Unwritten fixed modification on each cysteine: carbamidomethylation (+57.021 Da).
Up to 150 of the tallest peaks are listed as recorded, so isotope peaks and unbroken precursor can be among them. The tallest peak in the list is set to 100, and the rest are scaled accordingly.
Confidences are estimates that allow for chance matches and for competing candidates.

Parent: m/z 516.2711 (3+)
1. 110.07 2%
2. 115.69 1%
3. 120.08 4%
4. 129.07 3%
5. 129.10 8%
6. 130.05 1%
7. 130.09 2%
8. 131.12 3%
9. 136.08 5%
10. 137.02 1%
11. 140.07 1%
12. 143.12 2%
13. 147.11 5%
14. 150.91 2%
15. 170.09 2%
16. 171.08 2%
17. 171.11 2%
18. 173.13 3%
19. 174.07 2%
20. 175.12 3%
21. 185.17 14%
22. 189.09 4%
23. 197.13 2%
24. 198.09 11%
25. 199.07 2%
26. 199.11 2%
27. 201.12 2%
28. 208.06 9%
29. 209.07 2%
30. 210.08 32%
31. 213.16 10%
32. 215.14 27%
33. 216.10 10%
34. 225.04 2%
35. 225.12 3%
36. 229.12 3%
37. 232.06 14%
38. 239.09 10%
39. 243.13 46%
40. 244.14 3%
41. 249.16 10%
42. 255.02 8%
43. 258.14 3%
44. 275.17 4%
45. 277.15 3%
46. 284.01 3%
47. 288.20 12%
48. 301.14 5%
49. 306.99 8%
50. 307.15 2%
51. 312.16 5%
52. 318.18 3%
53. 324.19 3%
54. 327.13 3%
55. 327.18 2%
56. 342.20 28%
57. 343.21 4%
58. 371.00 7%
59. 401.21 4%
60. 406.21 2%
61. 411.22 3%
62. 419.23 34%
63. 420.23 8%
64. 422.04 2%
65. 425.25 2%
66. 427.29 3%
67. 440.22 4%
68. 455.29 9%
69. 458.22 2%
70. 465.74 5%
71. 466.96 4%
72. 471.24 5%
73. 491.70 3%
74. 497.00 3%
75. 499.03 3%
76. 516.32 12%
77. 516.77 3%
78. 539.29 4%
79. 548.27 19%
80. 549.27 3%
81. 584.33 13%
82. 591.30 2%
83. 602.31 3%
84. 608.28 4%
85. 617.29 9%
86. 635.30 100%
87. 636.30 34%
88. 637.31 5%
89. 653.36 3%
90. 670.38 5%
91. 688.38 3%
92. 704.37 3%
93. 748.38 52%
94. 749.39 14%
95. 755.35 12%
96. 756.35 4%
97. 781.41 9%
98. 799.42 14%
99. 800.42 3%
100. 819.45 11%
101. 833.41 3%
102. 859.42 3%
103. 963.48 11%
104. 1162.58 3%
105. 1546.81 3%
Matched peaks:
  147.11 y1 +K
  275.17 y2 +Q
  419.23 y4 +GS
  548.27 y5 +E
  635.30 y6 +S
  748.38 y7 +L
  963.48 y9 +SQ
  243.13 b2 +LE
  342.20 b3 +V
  455.29 b4 +L
  584.33 b5 +E
  799.42 b7 +SQ
  129.10 y1-H2O
  130.09 y1-NH3
  258.14 y2-NH3
  401.21 y4-H2O
  617.29 y6-H2O
  859.42 y8-NH3
  225.12 b2-H2O
  324.19 b3-H2O
  653.36 b6-H2O
  781.41 b7-H2O
  215.14 a2
  427.29 a4
  1546.81 precursor
  173.13 internal LS-CO
  185.17 internal VL-CO
  198.09 internal SQ-H2O
  201.12 internal LS
  213.16 internal VL
  216.10 internal SQ
  229.12 internal EV
  471.24 internal EVLE
  244.14 b2 isotope
  343.21 b3 isotope
  420.23 y4 isotope
  549.27 y5 isotope
  636.30 y6 isotope
  637.31 y6 2nd isotope
  749.39 y7 isotope
Leading candidate: LEVLESQLSEGSQK
Chance of being right: 99%
Other candidates: none in contention
Modifications: none | Molecular formula: C65H111N17O26 | Calculated monoisotopic mass: 1545.7886 Da | Precursor mass error: +1.8 ppm | Residues the ladder does not order: L1-E2, S6-Q7, G11-S12

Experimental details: Sample source (organism): Homo sapiens. Peptides were generated by digestion with trypsin. Precursors were fragmented using HCD.